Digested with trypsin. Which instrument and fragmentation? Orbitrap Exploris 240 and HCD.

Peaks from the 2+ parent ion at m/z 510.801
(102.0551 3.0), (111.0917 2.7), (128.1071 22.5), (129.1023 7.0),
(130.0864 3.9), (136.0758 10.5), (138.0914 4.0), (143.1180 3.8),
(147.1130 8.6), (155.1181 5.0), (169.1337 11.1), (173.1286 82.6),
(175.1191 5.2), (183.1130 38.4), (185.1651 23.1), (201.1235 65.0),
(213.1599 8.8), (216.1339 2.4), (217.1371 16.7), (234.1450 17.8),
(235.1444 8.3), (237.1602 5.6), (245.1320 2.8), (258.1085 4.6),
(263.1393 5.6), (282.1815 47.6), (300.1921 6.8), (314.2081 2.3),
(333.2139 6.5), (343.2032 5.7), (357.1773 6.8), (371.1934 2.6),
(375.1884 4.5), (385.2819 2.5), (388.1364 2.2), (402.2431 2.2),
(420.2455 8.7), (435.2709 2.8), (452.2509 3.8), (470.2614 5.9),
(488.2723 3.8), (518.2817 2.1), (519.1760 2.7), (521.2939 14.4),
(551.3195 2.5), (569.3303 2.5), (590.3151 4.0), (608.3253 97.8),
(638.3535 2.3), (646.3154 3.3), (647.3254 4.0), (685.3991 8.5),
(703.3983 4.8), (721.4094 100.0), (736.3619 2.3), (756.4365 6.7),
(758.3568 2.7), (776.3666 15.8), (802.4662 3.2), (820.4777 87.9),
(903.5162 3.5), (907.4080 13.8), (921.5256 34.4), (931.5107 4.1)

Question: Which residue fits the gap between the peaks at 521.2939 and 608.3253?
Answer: The interval measures 87.0314 and matches serine (S), residue mass 87.0320.

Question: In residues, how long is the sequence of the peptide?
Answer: The peptide is 10 residues long.

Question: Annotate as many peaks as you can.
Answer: y1 +K 147.1130, y2 +S 234.1450, y3 +V 333.2139, y4 +S 420.2455, y5 +T 521.2939, y6 +S 608.3253, y7 +I 721.4094, y8 +V 820.4777, y9 +T 921.5256, b2 +VT 201.1235, b3 +V 300.1921, y1-H2O 129.1023, y1-NH3 130.0864, y2-H2O 216.1339, y6-H2O 590.3151, y7-H2O 703.3983, y8-H2O 802.4662, y9-H2O 903.5162, b2-H2O 183.1130, b3-H2O 282.1815, a2 173.1286, int VI-CO 185.1651, int VI 213.1599, int TVI 314.2081, int STSV 375.1884

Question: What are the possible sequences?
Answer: VTVISTSVSK - high

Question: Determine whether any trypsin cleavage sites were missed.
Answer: Zero missed sites.

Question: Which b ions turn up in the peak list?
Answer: b2 and b3.

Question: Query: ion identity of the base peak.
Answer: m/z: 721.4094 | Ion: y7 | Description: the last 7 residues (ISTSVSK), charge 1+

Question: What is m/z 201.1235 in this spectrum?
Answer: The ion b2 accounts for m/z 201.1235: the first 2 residues (VT), charge 1+.